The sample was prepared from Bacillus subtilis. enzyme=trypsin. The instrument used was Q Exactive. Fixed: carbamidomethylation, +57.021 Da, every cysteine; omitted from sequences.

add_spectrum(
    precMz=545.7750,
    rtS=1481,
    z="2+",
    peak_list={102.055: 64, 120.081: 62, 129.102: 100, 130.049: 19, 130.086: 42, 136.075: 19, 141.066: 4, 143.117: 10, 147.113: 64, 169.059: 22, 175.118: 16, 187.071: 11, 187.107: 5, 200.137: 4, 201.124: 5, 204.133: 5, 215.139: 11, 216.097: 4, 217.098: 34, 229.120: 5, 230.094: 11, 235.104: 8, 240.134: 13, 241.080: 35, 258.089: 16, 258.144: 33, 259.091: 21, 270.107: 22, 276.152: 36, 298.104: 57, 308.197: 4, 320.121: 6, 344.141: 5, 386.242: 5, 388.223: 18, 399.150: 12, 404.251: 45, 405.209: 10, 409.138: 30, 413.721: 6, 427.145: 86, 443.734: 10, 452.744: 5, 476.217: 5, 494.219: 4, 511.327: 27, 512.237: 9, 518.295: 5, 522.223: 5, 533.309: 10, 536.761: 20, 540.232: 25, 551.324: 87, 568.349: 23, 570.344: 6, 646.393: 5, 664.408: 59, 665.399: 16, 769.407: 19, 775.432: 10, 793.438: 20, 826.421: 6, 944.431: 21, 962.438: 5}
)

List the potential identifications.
{"[Gln->pyro-Glu]-QGEELFKEK": "99%"}

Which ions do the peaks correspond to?
147.113 [y1], 276.152 [y2], 404.251 [y3], 551.324 [y4], 664.408 [y5], 793.438 [y6], 169.059 [b2], 298.104 [b3], 427.145 [b4], 540.232 [b5], 944.431 [b8], 129.102 [y1-H2O], 130.086 [y1-NH3], 258.144 [y2-H2O], 386.242 [y3-H2O], 533.309 [y4-H2O], 646.393 [y5-H2O], 775.432 [y6-H2O], 388.223 [y6-H2O²⁺], 452.744 [y7-H2O²⁺], 409.138 [b4-H2O], 522.223 [b5-H2O], 141.066 [a2], 270.107 [a3], 399.150 [a4], 512.237 [a5], 536.761 [parent-H2O²⁺], 187.071 [int. GE], 241.080 [int. EE-H2O], 259.091 [int. EE], 518.295 [int. ELFK], 102.055 [E immonium], 120.081 [F immonium]

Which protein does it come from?
Cytochrome c oxidase subunit 2 (ctaC, P24011), residues 261 to 269.

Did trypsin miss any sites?
1, after K7.

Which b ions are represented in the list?
b2, b3, b4, b5 and b8.